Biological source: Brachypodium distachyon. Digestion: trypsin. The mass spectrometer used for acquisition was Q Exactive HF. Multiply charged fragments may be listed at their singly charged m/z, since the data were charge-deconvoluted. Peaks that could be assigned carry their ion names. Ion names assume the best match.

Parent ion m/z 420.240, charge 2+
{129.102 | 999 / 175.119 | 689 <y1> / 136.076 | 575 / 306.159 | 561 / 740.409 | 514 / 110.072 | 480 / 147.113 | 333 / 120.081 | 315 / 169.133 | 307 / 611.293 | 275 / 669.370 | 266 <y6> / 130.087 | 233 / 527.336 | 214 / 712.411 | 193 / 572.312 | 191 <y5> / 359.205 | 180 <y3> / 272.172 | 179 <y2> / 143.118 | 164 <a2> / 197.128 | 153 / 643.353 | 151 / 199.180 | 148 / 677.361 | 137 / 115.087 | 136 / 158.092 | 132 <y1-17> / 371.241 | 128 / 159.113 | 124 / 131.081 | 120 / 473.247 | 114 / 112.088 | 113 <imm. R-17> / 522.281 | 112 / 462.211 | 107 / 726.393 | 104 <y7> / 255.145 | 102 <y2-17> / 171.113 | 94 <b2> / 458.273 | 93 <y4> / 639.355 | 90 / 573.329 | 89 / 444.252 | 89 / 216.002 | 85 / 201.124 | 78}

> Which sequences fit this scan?
LGPNVSPR
Confidence: fairly confident
Alternative assignments: -